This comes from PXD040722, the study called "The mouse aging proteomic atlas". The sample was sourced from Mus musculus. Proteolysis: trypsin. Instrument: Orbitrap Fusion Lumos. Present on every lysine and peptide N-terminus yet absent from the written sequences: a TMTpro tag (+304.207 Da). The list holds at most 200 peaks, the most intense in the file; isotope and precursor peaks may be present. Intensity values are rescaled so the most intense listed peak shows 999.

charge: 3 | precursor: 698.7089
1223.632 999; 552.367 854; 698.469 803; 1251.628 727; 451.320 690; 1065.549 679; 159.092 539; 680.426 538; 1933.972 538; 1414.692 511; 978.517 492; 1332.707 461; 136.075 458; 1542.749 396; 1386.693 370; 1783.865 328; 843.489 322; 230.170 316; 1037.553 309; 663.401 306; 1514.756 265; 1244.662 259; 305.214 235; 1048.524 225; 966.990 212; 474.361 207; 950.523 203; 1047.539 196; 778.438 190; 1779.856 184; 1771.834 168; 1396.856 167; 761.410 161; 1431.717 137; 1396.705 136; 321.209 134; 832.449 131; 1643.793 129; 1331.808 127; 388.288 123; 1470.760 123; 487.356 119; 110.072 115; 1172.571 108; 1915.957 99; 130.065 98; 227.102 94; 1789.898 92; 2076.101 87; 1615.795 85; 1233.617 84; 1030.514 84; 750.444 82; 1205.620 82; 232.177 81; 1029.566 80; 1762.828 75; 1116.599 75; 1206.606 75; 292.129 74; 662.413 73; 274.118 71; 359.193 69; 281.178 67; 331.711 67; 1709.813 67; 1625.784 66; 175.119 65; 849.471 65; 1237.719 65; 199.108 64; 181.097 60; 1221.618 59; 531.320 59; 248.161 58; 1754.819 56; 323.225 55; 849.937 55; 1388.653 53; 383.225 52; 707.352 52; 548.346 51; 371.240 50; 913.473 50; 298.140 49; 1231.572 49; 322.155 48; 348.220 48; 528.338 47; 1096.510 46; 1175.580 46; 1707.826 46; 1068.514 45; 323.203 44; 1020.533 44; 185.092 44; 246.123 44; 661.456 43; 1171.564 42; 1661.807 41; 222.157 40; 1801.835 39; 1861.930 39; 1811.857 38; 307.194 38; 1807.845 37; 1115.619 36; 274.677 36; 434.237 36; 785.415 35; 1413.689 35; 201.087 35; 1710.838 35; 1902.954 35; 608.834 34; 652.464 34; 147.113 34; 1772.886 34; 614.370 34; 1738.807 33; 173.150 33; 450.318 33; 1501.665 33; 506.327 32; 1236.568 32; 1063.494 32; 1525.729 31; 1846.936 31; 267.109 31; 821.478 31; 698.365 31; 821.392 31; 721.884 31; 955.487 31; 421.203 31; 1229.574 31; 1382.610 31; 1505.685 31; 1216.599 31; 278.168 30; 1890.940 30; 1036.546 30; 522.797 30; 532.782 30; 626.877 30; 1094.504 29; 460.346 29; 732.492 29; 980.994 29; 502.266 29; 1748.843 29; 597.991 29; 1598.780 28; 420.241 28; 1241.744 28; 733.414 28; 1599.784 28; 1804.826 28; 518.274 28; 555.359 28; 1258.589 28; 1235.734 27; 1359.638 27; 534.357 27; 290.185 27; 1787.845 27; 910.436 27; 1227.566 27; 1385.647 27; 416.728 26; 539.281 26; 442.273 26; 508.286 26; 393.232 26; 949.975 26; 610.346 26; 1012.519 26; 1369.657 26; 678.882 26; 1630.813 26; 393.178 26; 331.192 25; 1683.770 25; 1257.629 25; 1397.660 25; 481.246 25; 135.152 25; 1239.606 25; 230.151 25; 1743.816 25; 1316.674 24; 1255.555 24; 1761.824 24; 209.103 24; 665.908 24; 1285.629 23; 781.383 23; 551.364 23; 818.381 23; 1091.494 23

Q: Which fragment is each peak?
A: 451.320 [y1], 552.367 [y2], 680.426 [y3], 843.489 [y4], 1029.566 [y5], 1116.599 [y6], 1316.674 [y8], 548.346 [b2], 274.677 [b2++], 778.438 [b4], 849.471 [b5], 978.517 [b6], 1065.549 [b7], 1251.628 [b8], 1414.692 [b9], 1542.749 [b10], 1643.793 [b11], 534.357 [y2-H2O], 662.413 [y3-H2O], 663.401 [y3-NH3], 331.711 [y3-H2O++], 531.320 [b2-NH3], 761.410 [b4-NH3], 832.449 [b5-NH3], 416.728 [b5-NH3++], 481.246 [b6-NH3++], 1047.539 [b7-H2O], 1048.524 [b7-NH3], 1233.617 [b8-H2O], 1397.660 [b9-NH3], 1525.729 [b10-NH3], 1625.784 [b11-H2O], 750.444 [a4], 821.478 [a5], 950.523 [a6], 1037.553 [a7], 1223.632 [a8], 1386.693 [a9], 1514.756 [a10], 1615.795 [a11], 201.087 [int. EA], 246.123 [int. SW-CO], 274.118 [int. SW], 292.129 [int. YQ], 393.178 [int. YQT], 136.075 [immonium Y], 159.092 [immonium W], 305.214 [cleaved tag], 135.152 [tag reporter]

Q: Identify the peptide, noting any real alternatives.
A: SRTEAESWYQTK
Estimated probability: 99%
Alternative assignments: none found

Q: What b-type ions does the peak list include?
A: b2, b4, b5, b6, b7, b8, b9, b10 and b11.

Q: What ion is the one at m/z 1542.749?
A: The peak at m/z 1542.749 is the ion b10, which here means the first 10 residues (SRTEAESWYQ), charge 1+.

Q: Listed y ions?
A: y1, y2, y3, y4, y5, y6 and y8.